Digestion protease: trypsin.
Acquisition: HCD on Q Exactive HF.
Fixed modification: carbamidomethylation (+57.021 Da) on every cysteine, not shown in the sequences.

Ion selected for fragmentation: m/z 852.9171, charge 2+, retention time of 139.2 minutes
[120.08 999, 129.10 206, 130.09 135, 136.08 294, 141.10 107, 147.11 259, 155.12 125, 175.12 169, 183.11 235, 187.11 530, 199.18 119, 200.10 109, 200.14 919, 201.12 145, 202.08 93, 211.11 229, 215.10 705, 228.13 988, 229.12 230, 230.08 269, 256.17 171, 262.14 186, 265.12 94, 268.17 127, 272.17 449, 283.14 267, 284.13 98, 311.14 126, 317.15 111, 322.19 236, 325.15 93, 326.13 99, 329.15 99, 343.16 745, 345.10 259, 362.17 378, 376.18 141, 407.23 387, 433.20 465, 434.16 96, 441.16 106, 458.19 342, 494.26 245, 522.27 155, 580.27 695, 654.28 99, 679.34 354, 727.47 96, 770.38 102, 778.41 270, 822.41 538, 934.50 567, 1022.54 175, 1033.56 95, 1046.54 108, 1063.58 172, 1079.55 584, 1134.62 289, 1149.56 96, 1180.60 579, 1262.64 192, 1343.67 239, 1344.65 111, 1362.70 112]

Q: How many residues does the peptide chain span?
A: Its length is 15 residues.

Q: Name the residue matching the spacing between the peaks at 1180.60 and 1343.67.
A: The observed gap, 163.07, agrees with the residue mass of tyrosine (Y), 163.06.

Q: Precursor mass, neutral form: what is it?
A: 1703.820 Da, found by subtracting 1.00728 from the m/z and multiplying the difference by 2.

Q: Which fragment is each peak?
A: 175.12 = y1, 322.19 = y2, 522.27 = y4, 822.41 = y7, 1022.54 = y9, 1079.55 = y10, 1180.60 = y11, 1343.67 = y12, 215.10 = b2, 362.17 = b3, 187.11 = a2, 120.08 = immonium F, 136.08 = immonium Y

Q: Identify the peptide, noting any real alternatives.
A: DVFYTGSISNVAEFR (confidence 99%)

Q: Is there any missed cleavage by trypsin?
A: The peptide contains none.

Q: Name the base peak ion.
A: The m/z 120.08 peak is immonium F, meaning the immonium ion of phenylalanine.

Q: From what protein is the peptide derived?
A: Major facilitator superfamily (MFS) profile domain-containing protein (mct-6, O17328, Caenorhabditis elegans), residues 296 to 310; it is shared, with other genes numbering 1.